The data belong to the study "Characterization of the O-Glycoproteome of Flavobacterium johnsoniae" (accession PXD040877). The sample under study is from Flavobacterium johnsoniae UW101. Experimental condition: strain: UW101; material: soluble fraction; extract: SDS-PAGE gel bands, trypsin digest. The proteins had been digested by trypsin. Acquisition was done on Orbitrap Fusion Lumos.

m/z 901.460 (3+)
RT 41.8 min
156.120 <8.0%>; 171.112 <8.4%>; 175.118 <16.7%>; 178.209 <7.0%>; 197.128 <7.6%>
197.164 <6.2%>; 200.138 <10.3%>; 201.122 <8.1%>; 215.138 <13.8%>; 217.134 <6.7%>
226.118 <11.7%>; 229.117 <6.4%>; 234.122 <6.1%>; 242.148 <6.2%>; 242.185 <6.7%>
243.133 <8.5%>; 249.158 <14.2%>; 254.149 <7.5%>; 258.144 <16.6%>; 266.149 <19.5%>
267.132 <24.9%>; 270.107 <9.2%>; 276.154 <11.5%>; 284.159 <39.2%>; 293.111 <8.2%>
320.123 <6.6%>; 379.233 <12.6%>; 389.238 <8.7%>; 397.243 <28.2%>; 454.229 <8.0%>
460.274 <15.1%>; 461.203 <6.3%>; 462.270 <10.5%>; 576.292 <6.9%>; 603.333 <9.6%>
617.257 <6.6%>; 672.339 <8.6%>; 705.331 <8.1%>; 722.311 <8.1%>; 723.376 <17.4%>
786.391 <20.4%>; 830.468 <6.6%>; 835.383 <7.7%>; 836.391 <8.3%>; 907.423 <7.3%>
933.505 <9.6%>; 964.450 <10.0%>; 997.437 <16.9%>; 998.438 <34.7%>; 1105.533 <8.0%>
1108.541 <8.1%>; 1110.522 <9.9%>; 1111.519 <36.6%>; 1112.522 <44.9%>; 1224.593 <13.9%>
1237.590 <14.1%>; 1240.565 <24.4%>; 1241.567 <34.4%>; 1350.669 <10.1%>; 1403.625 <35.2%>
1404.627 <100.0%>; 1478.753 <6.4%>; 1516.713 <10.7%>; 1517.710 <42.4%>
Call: KNFGPFTDGFIKIEYDNLE(me)ALEK - 90%
Elemental formula: C126H188N28O38; Backbone bonds with an ion: 12 of 22; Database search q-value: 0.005; From protein: ornithine aminotransferase (Fjoh_4657, A5FAX1); Location: 167-189; Species: Flavobacterium johnsoniae
Explained peaks: y2 276.15, y3 389.24, y4 460.27, y5 603.33, y7 830.47, y9 1108.54, y10 1237.59, y11 1350.67, y12 1478.75, b8 907.42, b9 964.45, b10 1111.52, b11 1224.59, y2-H2O 258.14, b2-NH3 226.12, b10 isotope 1112.52